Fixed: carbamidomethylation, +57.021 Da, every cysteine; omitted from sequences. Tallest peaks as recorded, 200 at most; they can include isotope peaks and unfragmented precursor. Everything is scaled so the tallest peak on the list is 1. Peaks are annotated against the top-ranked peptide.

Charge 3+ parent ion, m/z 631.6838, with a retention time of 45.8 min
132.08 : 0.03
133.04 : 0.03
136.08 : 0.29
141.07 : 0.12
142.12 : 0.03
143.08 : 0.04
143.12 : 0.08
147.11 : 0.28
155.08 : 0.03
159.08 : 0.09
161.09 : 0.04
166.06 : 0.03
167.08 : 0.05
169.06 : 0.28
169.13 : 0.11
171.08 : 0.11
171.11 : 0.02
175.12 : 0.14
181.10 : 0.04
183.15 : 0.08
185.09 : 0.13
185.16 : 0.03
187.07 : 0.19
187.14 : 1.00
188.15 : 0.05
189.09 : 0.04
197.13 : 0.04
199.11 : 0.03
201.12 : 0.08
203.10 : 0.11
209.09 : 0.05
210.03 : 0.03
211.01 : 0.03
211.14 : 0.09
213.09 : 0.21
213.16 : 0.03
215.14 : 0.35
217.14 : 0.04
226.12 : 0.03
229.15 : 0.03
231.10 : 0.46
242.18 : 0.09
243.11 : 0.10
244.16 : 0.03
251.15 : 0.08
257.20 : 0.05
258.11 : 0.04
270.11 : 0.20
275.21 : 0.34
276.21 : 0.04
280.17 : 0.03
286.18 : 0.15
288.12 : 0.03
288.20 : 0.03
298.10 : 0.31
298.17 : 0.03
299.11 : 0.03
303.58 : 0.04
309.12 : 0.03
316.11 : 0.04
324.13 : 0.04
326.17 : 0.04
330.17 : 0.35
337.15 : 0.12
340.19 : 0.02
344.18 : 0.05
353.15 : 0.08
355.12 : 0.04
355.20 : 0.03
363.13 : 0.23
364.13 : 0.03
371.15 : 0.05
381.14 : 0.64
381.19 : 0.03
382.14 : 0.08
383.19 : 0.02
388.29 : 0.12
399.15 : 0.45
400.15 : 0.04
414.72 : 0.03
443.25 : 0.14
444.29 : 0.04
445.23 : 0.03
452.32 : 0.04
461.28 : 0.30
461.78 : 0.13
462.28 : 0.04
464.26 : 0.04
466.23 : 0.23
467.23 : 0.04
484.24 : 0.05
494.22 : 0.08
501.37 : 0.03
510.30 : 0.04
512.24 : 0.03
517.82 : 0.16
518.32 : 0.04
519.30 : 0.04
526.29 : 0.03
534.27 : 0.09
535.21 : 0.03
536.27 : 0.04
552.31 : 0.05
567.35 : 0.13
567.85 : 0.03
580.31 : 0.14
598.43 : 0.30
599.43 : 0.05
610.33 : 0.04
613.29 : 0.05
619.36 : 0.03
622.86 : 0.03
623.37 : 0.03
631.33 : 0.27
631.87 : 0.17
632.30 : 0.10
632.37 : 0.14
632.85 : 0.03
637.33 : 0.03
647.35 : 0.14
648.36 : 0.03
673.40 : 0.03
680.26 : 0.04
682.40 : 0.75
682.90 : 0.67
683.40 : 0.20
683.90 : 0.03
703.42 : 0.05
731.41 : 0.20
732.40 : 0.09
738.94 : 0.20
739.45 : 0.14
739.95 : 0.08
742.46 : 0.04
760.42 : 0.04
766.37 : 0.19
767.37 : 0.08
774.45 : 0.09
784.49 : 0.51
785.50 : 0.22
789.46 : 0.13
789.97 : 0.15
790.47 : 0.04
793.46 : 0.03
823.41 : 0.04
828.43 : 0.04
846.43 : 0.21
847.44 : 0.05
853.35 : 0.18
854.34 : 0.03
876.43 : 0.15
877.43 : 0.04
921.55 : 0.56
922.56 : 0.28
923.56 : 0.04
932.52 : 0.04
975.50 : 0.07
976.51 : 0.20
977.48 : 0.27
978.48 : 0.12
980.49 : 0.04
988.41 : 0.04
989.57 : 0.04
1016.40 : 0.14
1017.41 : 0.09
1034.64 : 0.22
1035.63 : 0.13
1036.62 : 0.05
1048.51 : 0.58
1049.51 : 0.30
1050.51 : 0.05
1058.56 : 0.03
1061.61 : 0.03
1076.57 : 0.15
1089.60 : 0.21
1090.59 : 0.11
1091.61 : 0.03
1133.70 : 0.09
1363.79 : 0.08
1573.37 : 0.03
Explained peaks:
- 147.11: y1 +K
- 275.21: y2 +K
- 388.29: y3 +I
- 501.37: y4 +I
- 598.43: y5 +P
- 784.49: y7 +GE
- 921.55: y8 +H
- 461.28: y8 2+
- 1034.64: y9 +I
- 517.82: y9 2+
- 1133.70: y10 +V
- 567.35: y10 2+
- 1363.79: y12 +TE
- 682.40: y12 2+
- 738.94: y13 2+ +I
- 789.46: y14 2+ +T
- 187.07: b2 +EG
- 316.11: b3 +E
- 257.20: y2-H2O
- 673.40: y12-H2O 2+
- 169.06: b2-H2O
- 298.10: b3-H2O
- 399.15: b4-H2O
- 512.24: b5-H2O
- 159.08: a2
- 288.12: a3
- 324.13: internal-HGE
- 326.17: internal-ETI-H2O
- 330.17: internal-TEV
- 340.19: internal-EPI
- 344.18: internal-ETI
- 443.25: internal-ITEV
- 445.23: internal-ETIT
- 452.32: internal-PIIK
- 276.21: y2 13C
- 299.11: b3-H2O 13C
- 400.15: b4-H2O 13C
- 461.78: y8 2+ 13C
- 567.85: y10 2+ 13C
- 599.43: y5 13C
- 682.90: y12 2+ 13C
- 683.40: y12 2+ 13C2
- 683.90: y12 2+ 13C3
- 739.45: y13 2+ 13C
- 739.95: y13 2+ 13C2
- 785.50: y7 13C
- 789.97: y14 2+ 13C
- 790.47: y14 2+ 13C2
- 922.56: y8 13C
- 923.56: y8 13C2
- 1035.63: y9 13C
Peptide: EGETITEVIHGEPIIKK, probability 99%
Molecular formula: C84H141N21O28 | Calculated mass: 1892.0255 Da | Mass error: +2.2 ppm | Share of listed intensity explained: 41% | Cleavages seen: 13 of 16

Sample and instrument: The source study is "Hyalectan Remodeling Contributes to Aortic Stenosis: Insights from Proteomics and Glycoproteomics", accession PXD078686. Species of origin: Homo sapiens. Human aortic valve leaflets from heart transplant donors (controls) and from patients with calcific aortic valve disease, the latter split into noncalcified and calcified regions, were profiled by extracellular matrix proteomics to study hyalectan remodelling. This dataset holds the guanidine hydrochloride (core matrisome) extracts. Sample conditions: material: aortic valve leaflet; extract: 4 M guanidine hydrochloride extract (core matrisome), deglycosylated. Enzyme used for proteolysis: trypsin. Acquired on Q Exactive HF with HCD.